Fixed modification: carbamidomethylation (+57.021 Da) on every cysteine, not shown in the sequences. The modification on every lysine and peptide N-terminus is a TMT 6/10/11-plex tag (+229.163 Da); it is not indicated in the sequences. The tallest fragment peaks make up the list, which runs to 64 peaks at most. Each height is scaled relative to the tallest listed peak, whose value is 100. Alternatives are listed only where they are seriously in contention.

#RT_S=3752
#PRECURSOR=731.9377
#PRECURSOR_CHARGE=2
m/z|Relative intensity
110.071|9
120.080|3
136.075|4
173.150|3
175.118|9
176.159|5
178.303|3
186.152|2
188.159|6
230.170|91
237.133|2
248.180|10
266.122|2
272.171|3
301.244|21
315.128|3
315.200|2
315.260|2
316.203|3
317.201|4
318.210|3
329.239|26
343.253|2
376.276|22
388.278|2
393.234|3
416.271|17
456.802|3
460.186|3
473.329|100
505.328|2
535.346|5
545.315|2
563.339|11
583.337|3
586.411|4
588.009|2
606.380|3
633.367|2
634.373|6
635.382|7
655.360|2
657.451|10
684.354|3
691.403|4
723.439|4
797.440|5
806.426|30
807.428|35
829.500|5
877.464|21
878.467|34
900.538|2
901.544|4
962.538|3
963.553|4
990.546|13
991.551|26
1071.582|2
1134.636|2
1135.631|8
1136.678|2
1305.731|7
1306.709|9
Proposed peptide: VSFAGDAIPK [very strong, 99%]
Formula: C62[13C]8H113N13[15N]2O18
Monoisotopic mass: 1461.8597 Da
Precursor error: +0.8 ppm
Intensity explained: 62%
From protein: Filamin-B (Flnb, Q80X90)
Taxon: Mus musculus
Peak annotations: 473.329 is y2, 230.170 is tag ion, 806.426 is b6, 329.239 is b1, 376.276 is y1, 877.464 is b7, 301.244 is a1, 416.271 is b2, 990.546 is b8, 563.339 is b3, 657.451 is y4, 634.373 is b4, 535.346 is a3, 829.500 is y6, 691.403 is b5, 586.411 is y3, 606.380 is a4, 120.080 is immonium F, 315.128 is AGDA internal, 1134.636 is y9, 900.538 is y7, 388.278 is a2

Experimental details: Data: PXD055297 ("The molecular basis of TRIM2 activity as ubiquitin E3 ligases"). The study's record names Homo sapiens and Mus musculus. Sample details: method: TMT isobaric labelling, high pH reversed-phase fractionation, nanoLC-MS/MS DDA; fraction: fraction 3. Digested with trypsin. The method of fragmentation was HCD.